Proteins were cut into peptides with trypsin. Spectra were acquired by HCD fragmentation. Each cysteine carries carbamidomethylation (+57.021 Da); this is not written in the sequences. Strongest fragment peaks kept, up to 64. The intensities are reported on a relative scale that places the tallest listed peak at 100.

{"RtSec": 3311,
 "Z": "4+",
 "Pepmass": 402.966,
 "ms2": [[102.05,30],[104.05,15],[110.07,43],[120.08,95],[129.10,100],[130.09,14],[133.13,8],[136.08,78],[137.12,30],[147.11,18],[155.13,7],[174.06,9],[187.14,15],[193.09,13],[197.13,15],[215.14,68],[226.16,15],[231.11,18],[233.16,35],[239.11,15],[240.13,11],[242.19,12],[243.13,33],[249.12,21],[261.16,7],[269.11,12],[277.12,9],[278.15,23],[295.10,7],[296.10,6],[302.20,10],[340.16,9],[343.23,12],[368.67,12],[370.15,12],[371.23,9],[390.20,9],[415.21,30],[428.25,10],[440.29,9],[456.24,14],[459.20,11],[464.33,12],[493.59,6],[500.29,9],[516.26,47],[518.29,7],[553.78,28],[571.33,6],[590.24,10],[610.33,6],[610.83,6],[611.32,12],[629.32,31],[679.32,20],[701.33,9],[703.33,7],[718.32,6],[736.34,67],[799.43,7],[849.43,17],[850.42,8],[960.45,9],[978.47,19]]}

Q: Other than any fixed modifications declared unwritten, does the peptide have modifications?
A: No, none.

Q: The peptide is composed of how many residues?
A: The peptide is 13 residues long.

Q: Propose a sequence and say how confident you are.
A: LEFIKEIGYTHMK, 99%

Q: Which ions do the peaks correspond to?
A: 147.11 y1, 278.15 y2, 415.21 y3, 516.26 y4, 679.32 y5, 340.16 y5^2+, 736.34 y6, 368.67 y6^2+, 849.43 y7, 978.47 y8, 553.78 y9^2+, 610.33 y10^2+, 456.24 y11^3+, 243.13 b2, 390.20 b3, 129.10 y1-H2O, 130.09 y1-NH3, 718.32 y6-H2O, 960.45 y8-H2O, 428.25 b7-H2O^2+, 215.14 a2, 233.16 FI-CO internal, 239.11 TH internal, 242.19 IK internal, 249.12 EF-CO internal, 261.16 FI internal, 269.11 HM internal, 277.12 EF internal, 371.23 IKE internal, 459.20 GYTH internal, 102.05 E immonium, 104.05 M immonium, 110.07 H immonium, 120.08 F immonium, 136.08 Y immonium, 610.83 y10^2+ isotope

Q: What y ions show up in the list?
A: y1, y2, y3, y4, y5, y6, y7, y8, y9, y10 and y11.

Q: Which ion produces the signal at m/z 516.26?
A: What appears at m/z 516.26 is y4, namely the last 4 residues (THMK), charge 1+.